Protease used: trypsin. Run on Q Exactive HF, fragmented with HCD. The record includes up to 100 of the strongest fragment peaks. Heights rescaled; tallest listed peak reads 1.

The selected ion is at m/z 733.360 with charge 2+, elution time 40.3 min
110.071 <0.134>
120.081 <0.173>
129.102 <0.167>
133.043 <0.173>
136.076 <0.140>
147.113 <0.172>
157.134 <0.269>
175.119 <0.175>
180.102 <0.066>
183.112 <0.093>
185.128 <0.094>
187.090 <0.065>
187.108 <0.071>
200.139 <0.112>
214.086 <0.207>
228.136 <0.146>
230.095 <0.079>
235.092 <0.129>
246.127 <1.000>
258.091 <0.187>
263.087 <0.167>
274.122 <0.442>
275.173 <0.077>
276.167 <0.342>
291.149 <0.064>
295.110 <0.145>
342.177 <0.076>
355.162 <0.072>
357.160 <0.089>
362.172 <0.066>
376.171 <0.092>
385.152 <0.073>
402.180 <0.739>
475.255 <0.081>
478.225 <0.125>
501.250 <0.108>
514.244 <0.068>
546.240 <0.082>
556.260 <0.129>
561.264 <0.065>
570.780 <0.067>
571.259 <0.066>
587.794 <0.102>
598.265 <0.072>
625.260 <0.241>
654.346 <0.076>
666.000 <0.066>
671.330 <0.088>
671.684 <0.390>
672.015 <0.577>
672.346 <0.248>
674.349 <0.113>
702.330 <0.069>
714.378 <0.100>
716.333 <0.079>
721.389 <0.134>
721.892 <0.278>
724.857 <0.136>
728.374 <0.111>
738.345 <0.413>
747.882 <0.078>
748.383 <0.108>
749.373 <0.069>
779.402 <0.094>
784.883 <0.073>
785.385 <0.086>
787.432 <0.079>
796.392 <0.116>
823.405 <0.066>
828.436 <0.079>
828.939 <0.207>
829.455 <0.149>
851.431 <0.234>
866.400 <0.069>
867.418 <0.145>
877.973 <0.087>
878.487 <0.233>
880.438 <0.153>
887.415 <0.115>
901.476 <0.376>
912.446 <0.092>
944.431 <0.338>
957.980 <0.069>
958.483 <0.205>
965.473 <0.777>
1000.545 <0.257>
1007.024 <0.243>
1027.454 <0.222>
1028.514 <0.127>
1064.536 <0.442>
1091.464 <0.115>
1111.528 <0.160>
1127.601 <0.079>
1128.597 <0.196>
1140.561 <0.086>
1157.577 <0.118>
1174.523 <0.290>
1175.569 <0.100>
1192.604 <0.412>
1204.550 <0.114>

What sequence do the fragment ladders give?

The neutral mass of the precursor (m/z 733.360, 2+) is 1464.705 Da.

The y series goes from the C-terminus, and its starting value is water plus a proton (19.018):
y1 175.119: +156.101 = R
y2 276.167: +101.048 = T
y4 478.225: +202.058 = a mass that would fit A + M, or D + S
y5 625.260: +147.035 = M(+15.99)
y6 738.345: +113.085 = L/I
y7 851.431: +113.086 = L/I
y8 965.473: +114.042 = N
y9 1064.536: +99.063 = V
y10 1192.604: +128.068 = Q
From the last y ion up to MH+: 273.11 = a mass that would fit C(+57.02) + L/I, or S + W

Series: b; read from: N-terminus; start: a proton (1.007):
b2 274.122: +273.115 = a mass that would fit C(+57.02) + L/I, or S + W
b3 402.180: +128.058 = Q
b4 501.250: +99.070 = V
b6 728.374: +227.124 = a mass that would fit A + R, or L/I + N, or Q + V

Putting the steps together: <gap 273.115>QVNLLM(ox)<gap 202.058>TR. This is not a full sequence. Mass does not tell L from I, so L stands for either.

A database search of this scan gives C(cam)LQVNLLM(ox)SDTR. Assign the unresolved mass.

- C(cam)L: calculated 273.115, observed 273.115
- SD: calculated 202.059, observed 202.058
Peptide mass: 1464.706 Da (calculated).

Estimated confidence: near certain, 99%
Identified fragments:
- a1, 133.04
- y1, 175.12
- a2, 246.13
- b2, 274.12
- y2, 276.17
- int. QVN, 342.18
- b3-NH3, 385.15
- b3, 402.18
- y4, 478.23
- b4, 501.25
- y5-CH4SO, 561.26
- y10-H2O 2+, 587.79
- b5-NH3, 598.27
- y5, 625.26
- y6-CH4SO, 674.35
- b6, 728.37
- y6, 738.35
- y7-CH4SO, 787.43
- y7, 851.43
- y8-CH4SO, 901.48
- y8, 965.47
- y9-CH4SO, 1000.55
- y9, 1064.54
- y10-CH4SO, 1128.60
- y10-NH3, 1175.57
- y10, 1192.60
Likely interfering peptide: MMLM(ox)GPM(ox)TGFYR, 2+, precursor 733.82. Ions: b2 263.09, b3 376.17, y8 944.43, y9 1091.46, y10 1204.55